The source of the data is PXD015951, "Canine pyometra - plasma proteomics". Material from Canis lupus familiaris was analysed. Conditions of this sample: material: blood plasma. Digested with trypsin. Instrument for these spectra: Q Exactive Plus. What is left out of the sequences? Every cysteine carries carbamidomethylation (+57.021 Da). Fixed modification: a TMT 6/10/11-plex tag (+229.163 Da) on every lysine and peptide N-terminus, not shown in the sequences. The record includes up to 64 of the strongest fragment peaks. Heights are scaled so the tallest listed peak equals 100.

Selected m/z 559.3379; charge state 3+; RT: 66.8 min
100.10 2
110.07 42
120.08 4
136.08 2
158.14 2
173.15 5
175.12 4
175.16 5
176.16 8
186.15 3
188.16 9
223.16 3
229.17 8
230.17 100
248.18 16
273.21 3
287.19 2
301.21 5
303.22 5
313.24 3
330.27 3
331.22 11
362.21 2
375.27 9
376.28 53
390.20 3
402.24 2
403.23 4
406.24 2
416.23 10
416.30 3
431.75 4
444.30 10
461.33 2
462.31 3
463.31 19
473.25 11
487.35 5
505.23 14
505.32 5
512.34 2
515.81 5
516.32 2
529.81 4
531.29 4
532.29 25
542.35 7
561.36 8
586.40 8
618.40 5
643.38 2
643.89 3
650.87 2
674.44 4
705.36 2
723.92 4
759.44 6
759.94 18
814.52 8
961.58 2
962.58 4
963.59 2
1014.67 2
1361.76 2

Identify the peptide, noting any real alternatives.
CDKPVLEK
P(correct): 99%

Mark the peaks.
230.17 -> intact tag, 376.28 -> y1, 505.23 -> b2, 814.52 -> y5, 618.40 -> y3, 505.32 -> y2, 431.75 -> b3^2+, 529.81 -> b5^2+, 390.20 -> b1, 650.87 -> b7^2+, 362.21 -> a1